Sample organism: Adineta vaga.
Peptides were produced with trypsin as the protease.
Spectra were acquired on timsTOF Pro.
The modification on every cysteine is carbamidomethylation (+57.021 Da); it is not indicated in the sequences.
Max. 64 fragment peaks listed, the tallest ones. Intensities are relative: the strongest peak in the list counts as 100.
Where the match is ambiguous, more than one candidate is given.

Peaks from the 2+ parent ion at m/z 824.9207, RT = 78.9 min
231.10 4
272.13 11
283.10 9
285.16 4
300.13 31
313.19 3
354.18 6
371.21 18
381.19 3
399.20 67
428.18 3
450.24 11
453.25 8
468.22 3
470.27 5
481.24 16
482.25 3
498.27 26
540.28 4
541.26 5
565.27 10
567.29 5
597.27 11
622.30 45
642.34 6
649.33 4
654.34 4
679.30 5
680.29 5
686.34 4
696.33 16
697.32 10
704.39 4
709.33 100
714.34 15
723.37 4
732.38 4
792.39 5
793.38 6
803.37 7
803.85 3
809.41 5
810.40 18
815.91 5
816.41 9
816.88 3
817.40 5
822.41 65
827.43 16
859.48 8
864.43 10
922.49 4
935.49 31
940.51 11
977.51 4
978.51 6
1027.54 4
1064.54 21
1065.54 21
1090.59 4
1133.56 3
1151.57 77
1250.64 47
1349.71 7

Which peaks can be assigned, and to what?
a3 (272.13), b3-17 (283.10), int(ANV) (285.16), b3 (300.13), int(NVV) (313.19), b4-18 (381.19), b4 (399.20), y3 (450.24), a5 (470.27), b5-17 (481.24), b5 (498.27), y4 (565.27), b6-18 (567.29), y5 (622.30), a7 (686.34), b7-18 (696.33), y6 (709.33), b7 (714.34), y13-18^2 (723.37), y13^2 (732.38), b8-18 (809.41), b8-17 (810.40), precursor-18^2 (815.91), precursor-17^2 (816.41), y7 (822.41), b8 (827.43), y8 (935.49), b9 (940.51), b10 (1027.54), y9 (1064.54), y9+i (1065.54), y10-18 (1133.56), y10 (1151.57), y11 (1250.64), y12 (1349.71)

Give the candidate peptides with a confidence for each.
  NANVVSELLSGDFQR (confidence 99%)

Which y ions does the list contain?
y3, y4, y5, y6, y7, y8, y9, y10, y11, y12 and y13.